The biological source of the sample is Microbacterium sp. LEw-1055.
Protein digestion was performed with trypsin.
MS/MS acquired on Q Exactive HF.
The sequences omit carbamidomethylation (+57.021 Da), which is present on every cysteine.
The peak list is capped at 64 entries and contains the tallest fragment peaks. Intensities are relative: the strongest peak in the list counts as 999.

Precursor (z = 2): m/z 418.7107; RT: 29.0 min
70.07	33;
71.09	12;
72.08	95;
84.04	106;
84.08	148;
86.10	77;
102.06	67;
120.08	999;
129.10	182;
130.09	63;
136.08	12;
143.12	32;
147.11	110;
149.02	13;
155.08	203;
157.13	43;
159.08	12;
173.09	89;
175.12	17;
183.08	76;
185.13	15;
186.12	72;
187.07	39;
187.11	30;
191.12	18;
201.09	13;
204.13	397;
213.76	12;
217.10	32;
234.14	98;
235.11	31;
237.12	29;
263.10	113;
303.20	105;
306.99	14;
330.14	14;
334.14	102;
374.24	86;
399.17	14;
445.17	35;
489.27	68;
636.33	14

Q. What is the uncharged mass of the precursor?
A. By the relation M = (m/z − 1.00728) × 2, M is 835.407 Da.

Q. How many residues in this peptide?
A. It contains 8 residues.

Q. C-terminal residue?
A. K, lysine.

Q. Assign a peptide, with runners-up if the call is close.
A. EAFDAVGK
Conf.: near certain

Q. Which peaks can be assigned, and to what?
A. 72.08 is imm V, 84.04 is imm E-H2O, 84.08 is imm K-NH3, 102.06 is a1, 120.08 is imm F, 129.10 is y1-H2O, 130.09 is y1-NH3, 147.11 is y1, 159.08 is internal-DA-CO, 173.09 is a2, 183.08 is b2-H2O, 186.12 is y2-H2O, 187.07 is internal-DA, 187.11 is y2-NH3, 201.09 is b2, 204.13 is y2, 235.11 is internal-FD-CO, 263.10 is internal-FD, 303.20 is y3, 330.14 is b3-H2O, 334.14 is internal-AFD, 374.24 is y4, 445.17 is b4-H2O, 489.27 is y5, 636.33 is y6

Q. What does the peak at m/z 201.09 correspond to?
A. The m/z 201.09 peak is b2, meaning the first 2 residues (EA), charge 1+.

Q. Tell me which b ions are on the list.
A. b2.

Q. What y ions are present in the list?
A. y1, y2, y3, y4, y5 and y6.